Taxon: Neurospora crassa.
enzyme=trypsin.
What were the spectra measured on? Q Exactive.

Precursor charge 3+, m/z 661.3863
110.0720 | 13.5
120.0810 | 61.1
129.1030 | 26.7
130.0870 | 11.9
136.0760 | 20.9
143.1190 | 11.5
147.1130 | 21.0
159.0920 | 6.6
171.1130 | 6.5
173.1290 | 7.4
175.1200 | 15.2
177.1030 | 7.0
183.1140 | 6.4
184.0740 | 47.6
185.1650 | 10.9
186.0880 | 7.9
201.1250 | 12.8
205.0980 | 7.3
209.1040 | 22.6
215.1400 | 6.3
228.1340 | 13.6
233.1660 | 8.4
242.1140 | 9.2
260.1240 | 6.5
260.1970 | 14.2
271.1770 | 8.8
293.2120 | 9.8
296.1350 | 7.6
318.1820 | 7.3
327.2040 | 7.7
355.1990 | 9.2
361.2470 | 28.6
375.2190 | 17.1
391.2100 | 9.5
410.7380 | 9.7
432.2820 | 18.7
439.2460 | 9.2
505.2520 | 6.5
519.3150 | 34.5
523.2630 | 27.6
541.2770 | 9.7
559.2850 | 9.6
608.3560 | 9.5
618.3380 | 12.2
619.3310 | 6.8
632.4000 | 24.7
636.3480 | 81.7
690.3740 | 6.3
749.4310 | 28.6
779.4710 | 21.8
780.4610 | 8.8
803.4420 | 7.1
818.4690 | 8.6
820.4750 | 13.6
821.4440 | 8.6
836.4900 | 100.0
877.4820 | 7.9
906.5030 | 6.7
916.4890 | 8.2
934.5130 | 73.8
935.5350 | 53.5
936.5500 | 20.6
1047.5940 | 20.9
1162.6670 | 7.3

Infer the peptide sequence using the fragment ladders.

With a charge of 3+, the precursor at m/z 661.3863 amounts to 1981.137 Da as a neutral molecule.

The y ladder begins at 19.018 (water plus a proton) and is read from the C-terminus:
y1 147.1130: +128.0952 = K
y2 260.1970: +113.0840 = L/I
y3 361.2470: +101.0500 = T
y4 432.2820: +71.0350 = A
y5 519.3150: +87.0330 = S
y6 632.4000: +113.0850 = L/I
y7 779.4710: +147.0710 = F
y8 836.4900: +57.0190 = G
From the last y ion to the intact peptide (MH+): 1145.65 = an unassigned stretch

b ladder, starting at 1.007 for a proton, read from the N-terminus:
b2 209.1040: +208.0967 = possibly A + H (order not shown)
b3 296.1350: +87.0310 = S
b5 523.2630: +227.1280 = possibly A + R, or L/I + N, or Q + V (order not shown)
b6 636.3480: +113.0850 = L/I
b7 749.4310: +113.0830 = L/I
b8 820.4750: +71.0440 = A
b9 877.4820: +57.0070 = G
b10 934.5130: +57.0310 = G
b11 1047.5940: +113.0810 = L/I

Across the two ladders, b 1047.5940 to the complement of y 836.4900: 99.07 = V

From these steps alone: [208.0967 Da]S[227.1280 Da]LLAGGLVGFLSATLK. Each L may be isoleucine.

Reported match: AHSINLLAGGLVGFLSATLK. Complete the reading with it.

Gap 208.0967 -> AH (208.096)
Gap 227.1280 -> IN (227.127)
The peptide's calculated mass is 1981.136 Da.

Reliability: near certain
Annotation: 110.07 imm H, 120.08 imm F, 129.10 y_1-H2O+, 130.09 y_1-NH3+, 143.12 int(GL-CO), 147.11 y_1+, 171.11 int(GL), 173.13 int(SI-CO), 177.10 int(GF-CO), 183.11 int(SI-H2O), 186.09 int(AGG), 201.13 int(SI), 205.10 int(GF), 209.10 b_2+, 215.14 int(TL), 228.13 int(IN), 242.11 int(SAT-H2O), 260.12 int(SAT), 260.20 y_2+, 296.14 b_3+, 318.18 int(GFL), 327.20 int(GGLV), 361.25 y_3+, 375.22 b_7++, 391.21 b_4-H2O+, 410.74 b_8++, 432.28 y_4+, 439.25 b_9++, 505.25 b_5-H2O+, 519.32 y_5+, 523.26 b_5+, 608.36 y_13-H2O++, 618.34 b_6-H2O+, 632.40 y_6+, 636.35 b_6+, 749.43 b_7+, 779.47 y_7+, 803.44 b_8-NH3+, 820.48 b_8+, 836.49 y_8+, 877.48 b_9+, 934.51 b_10+, 1047.59 b_11+